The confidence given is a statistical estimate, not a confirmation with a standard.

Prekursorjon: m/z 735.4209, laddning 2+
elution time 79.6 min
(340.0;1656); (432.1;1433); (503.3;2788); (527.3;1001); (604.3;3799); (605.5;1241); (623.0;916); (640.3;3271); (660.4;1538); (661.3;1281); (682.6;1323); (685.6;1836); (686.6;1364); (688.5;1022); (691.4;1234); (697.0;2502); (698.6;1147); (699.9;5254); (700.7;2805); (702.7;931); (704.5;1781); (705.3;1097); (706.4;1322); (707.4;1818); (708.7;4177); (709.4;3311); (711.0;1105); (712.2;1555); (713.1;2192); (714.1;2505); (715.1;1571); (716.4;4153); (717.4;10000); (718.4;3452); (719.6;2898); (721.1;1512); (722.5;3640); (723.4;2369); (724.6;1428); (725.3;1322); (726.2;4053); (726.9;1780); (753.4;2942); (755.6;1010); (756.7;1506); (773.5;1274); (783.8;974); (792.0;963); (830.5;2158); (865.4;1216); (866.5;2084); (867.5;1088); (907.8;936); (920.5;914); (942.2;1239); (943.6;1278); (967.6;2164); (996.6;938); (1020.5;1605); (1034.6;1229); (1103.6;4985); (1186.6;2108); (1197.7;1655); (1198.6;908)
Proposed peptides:
  (+57.02)-IINELILTAQER: fair, 70%
Marked peaks: 717.4 [y6+], 726.2 [p-H2O++], 604.3 [y5+], 718.4 [y6+ 13C], 640.3 [b5+], 753.4 [b6+], 503.3 [y4+], 967.6 [b8+], 830.5 [y7+], 1186.6 [y10+], 866.5 [b7+], 1020.5 [b9-H2O+], 432.1 [y3+], 943.6 [y8+], 605.5 [y5+ 13C], 867.5 [b7+ 13C], 527.3 [b4+]

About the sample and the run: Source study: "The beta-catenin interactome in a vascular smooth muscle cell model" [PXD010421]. Organism: Rattus norvegicus. The protease here was trypsin. The instrument in this experiment was LTQ Orbitrap Elite; ions were fragmented by CID. Fragments were measured at unit resolution, so match them within 0.5 m/z.